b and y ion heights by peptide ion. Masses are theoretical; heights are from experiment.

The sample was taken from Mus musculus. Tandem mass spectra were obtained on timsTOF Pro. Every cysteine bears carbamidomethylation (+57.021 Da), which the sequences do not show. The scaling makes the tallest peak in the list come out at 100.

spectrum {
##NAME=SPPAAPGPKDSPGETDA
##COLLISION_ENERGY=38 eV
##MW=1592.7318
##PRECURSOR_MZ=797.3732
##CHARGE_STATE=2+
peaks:
peak 306.130 / 32 <y3>
peak 353.182 / 24 <b4>
peak 424.219 / 100 <b5>
peak 492.194 / 43 <y5>
peak 521.272 / 25 <b6>
peak 578.293 / 29 <b7>
peak 589.246 / 78 <y6>
peak 676.278 / 42 <y7>
peak 803.441 / 6 <b9>
peak 918.468 / 10 <b10>
peak 1005.500 / 15 <b11>
peak 1016.453 / 14 <y10>
peak 1073.475 / 26 <y11>
}

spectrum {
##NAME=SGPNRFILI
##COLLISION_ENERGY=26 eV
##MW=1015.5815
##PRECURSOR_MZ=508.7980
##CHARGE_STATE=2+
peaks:
peak 356.156 / 13 <b4>
peak 505.338 / 11 <y4>
peak 512.258 / 17 <b5>
peak 659.326 / 43 <b6>
peak 661.440 / 6 <y5>
peak 772.410 / 100 <b7>
peak 775.482 / 9 <y6>
peak 872.535 / 14 <y7>
peak 885.494 / 42 <b8>
peak 929.557 / 4 <y8>
}

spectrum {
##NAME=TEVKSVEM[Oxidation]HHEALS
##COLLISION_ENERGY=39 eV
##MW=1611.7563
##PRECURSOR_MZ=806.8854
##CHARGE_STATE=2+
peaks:
peak 330.166 / 36 <b3>
peak 419.214 / 54 <y4>
peak 458.261 / 71 <b4>
peak 545.293 / 92 <b5>
peak 556.273 / 91 <y5>
peak 644.361 / 82 <b6>
peak 693.331 / 100 <y6>
peak 773.404 / 96 <b7>
peak 840.367 / 57 <y7>
peak 969.409 / 47 <y8>
peak 1057.498 / 64 <b9>
}

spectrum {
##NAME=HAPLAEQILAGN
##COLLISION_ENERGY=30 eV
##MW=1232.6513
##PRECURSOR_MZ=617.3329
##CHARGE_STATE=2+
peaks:
peak 374.203 / 41 <y4>
peak 419.240 / 63 <b4>
peak 487.287 / 46 <y5>
peak 490.277 / 100 <b5>
peak 615.346 / 56 <y6>
peak 619.320 / 74 <b6>
peak 747.378 / 69 <b7>
peak 860.462 / 80 <b8>
peak 973.547 / 92 <b9>
peak 1025.563 / 44 <y10>
peak 1044.584 / 32 <b10>
peak 1101.605 / 43 <b11>
}

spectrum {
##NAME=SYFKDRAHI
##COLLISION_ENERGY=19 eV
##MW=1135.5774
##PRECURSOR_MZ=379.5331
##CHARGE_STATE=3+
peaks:
peak 340.198 / 20 <y3>
peak 370.214 / 15 <y6++>
peak 399.201 / 14 <b6++>
peak 434.719 / 15 <b7++>
peak 443.748 / 100 <y7++>
peak 496.299 / 19 <y4>
peak 503.249 / 41 <b8++>
peak 525.280 / 48 <y8++>
peak 611.326 / 31 <y5>
peak 641.293 / 7 <b5>
peak 739.421 / 16 <y6>
peak 868.431 / 7 <b7>
peak 886.489 / 8 <y7>
}

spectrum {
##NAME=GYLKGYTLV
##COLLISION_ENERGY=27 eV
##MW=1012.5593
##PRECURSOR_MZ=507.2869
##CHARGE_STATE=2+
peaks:
peak 332.218 / 6 <y3>
peak 334.176 / 10 <b3>
peak 462.271 / 9 <b4>
peak 495.281 / 7 <y4>
peak 519.293 / 14 <b5>
peak 552.303 / 7 <y5>
peak 680.398 / 18 <y6>
peak 682.356 / 24 <b6>
peak 783.404 / 100 <b7>
peak 793.482 / 35 <y7>
peak 896.488 / 14 <b8>
}

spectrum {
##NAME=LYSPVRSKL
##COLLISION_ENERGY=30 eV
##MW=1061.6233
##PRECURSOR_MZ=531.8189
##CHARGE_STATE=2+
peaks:
peak 347.229 / 9 <y3>
peak 364.187 / 21 <b3>
peak 503.330 / 26 <y4>
peak 602.398 / 21 <y5>
peak 699.451 / 41 <y6>
peak 716.409 / 18 <b6>
peak 786.483 / 100 <y7>
peak 931.536 / 8 <b8>
peak 949.547 / 27 <y8>
}